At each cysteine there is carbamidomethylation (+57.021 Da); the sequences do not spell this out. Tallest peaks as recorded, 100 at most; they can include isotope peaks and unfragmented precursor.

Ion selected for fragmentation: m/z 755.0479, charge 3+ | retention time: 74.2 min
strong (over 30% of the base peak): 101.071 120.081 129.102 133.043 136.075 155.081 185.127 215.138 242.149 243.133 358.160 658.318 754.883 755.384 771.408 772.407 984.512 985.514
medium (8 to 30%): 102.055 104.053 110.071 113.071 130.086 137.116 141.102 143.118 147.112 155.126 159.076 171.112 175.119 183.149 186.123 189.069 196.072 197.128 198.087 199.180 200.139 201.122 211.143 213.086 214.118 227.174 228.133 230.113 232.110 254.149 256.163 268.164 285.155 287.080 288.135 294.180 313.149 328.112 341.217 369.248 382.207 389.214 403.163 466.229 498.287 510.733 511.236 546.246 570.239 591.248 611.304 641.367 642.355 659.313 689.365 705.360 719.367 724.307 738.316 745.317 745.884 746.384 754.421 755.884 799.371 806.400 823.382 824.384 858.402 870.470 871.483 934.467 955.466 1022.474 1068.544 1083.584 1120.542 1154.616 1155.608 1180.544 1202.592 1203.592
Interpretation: LEDPDPGVQSAAVNVICELAR[Label:13C(6)15N(4)], 99%
Theoretical neutral mass: 2262.1190 Da; Error: +1.3 ppm; Explained intensity: 42%; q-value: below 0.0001; Precursor neutral mass: 2262.122 Da; Order not fixed by the main ion series: L1-E2, P4-D5, P6-G7, Q9-A11
Peak assignments: 101.071 immonium Q, 102.055 immonium E, 133.043 immonium C(cam), 185.127 y1, 215.138 a2, 230.113 internal SAA, 242.149 internal AAV, 243.133 b2, 254.149 internal PGV, 256.163 y2, 285.155 internal GVQ, 328.112 internal DPD, 358.160 b3, 369.248 y3, 382.207 internal PGVQ, 403.163 internal ICE, 466.229 internal PDPGV, 498.287 y4, 570.239 b5, 658.318 y5, 724.307 b7, 771.408 y6, 772.407 y6 iso1, 823.382 b8, 824.384 b8 iso1, 870.470 y7, 984.512 y8, 985.514 y8 iso1, 1083.584 y9, 1154.616 y10, 1180.544 b12

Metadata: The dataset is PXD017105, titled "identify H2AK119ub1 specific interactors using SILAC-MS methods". The sample material stems from Homo sapiens. The proteins had been digested by trypsin. Acquisition details: instrument Q Exactive, fragmentation HCD.